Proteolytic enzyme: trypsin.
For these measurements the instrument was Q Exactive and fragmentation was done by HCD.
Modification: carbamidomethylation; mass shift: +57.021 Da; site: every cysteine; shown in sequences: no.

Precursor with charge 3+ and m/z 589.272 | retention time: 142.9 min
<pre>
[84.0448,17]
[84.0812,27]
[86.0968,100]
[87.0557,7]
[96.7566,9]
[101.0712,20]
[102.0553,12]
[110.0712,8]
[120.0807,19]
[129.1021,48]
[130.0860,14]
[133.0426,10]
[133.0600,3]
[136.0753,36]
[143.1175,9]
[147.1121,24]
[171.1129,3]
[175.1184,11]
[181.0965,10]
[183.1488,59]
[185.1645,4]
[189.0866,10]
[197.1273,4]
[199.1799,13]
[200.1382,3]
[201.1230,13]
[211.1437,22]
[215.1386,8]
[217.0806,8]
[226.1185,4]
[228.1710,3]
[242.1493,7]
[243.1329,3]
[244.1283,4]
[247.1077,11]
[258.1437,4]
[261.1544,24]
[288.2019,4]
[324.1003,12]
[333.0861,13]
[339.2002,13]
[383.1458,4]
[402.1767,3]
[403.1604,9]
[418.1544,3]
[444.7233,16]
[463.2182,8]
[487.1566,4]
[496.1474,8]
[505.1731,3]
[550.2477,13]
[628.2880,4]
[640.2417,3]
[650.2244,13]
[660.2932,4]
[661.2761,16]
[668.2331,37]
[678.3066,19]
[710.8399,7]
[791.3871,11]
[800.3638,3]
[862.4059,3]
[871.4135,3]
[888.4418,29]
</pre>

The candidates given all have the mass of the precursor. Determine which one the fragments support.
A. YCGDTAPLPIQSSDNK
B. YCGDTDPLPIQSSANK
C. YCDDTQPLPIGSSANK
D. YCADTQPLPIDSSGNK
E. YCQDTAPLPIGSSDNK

Option A: YCGDTAPLPIQSSDNK.

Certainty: almost certain, 99%
Explained peaks: 147.1121 y1 | 261.1544 y2 | 463.2182 y4 | 550.2477 y5 | 678.3066 y6 | 791.3871 y7 | 888.4418 y8 | 444.7233 y8++ | 324.1003 b2 | 496.1474 b4 | 668.2331 b6 | 129.1021 y1-H2O | 130.0860 y1-NH3 | 244.1283 y2-NH3 | 660.2932 y6-H2O | 661.2761 y6-NH3 | 871.4135 y8-NH3 | 650.2244 b6-H2O | 640.2417 a6 | 183.1488 int PL-CO | 189.0866 int DT-CO | 211.1437 int PL | 217.0806 int DT | 242.1493 int IQ | 333.0861 int CGD | 339.2002 int PIQ | 418.1544 int QSSD | 628.2880 int PIQSSD | 84.0448 imm. Q-NH3 | 84.0812 imm. K-NH3 | 86.0968 imm. L/I | 87.0557 imm. N | 101.0712 imm. Q | 133.0426 imm. C(cam) | 136.0753 imm. Y